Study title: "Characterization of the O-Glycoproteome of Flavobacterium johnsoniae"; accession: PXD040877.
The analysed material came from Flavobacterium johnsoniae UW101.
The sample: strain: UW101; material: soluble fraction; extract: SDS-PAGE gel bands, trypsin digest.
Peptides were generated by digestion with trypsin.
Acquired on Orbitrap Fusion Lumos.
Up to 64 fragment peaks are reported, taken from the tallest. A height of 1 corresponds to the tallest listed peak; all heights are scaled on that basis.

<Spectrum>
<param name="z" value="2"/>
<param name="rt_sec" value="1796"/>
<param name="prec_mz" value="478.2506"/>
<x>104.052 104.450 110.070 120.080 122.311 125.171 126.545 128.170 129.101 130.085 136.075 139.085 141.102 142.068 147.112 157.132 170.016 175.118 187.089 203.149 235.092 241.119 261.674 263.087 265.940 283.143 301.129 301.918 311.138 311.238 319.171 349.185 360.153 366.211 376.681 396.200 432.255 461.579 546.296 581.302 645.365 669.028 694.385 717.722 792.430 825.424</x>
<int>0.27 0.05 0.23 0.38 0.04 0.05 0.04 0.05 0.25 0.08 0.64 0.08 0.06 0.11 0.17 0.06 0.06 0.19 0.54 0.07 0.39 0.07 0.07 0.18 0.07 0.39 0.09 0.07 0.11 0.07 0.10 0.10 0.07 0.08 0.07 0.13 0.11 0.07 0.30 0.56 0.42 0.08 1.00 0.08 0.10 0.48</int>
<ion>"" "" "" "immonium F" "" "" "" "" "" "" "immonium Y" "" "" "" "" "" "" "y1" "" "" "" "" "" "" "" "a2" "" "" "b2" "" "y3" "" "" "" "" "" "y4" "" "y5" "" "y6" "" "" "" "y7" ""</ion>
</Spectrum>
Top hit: YFVNIGSR 0.99
Mods: none | Calculated monoisotopic mass: 954.4923 Da | Error: -5.9 ppm | Intensity explained: 32% | Cleavages seen: 6 of 7 | Measured neutral mass: 954.487 Da | Order taken from the database: G6-S7